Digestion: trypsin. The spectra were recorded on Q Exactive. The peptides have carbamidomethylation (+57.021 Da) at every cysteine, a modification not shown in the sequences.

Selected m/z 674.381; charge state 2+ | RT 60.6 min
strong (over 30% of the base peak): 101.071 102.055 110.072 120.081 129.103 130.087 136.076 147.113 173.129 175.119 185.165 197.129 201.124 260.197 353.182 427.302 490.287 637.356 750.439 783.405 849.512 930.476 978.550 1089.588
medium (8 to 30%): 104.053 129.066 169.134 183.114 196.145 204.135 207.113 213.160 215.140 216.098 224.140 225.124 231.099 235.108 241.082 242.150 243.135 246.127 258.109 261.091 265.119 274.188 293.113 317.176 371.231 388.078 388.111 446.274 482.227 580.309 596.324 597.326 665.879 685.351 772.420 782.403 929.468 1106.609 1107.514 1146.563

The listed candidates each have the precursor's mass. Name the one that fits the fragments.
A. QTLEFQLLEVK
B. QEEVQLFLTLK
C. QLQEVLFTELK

(C)
Compare the matched b and y ions: 1 for A, 3 for B and 9 for C.

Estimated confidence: firm, 99%
Marked peaks: 120.081 -> F immonium | 129.103 -> y1-H2O | 750.439 -> y6 | 147.113 -> y1 | 978.550 -> y8 | 637.356 -> y5 | 101.071 -> a1 | 353.182 -> b3-NH3 | 130.087 -> y1-NH3 | 490.287 -> y4 | 849.512 -> y7 | 1089.588 -> y9-NH3 | 260.197 -> y2 | 102.055 -> E immonium | 482.227 -> b4-NH3 | 225.124 -> b2-NH3 | 224.140 -> b2-H2O | 242.150 -> b2 | 1106.609 -> y9 | 371.231 -> y3-H2O | 580.309 -> b5-H2O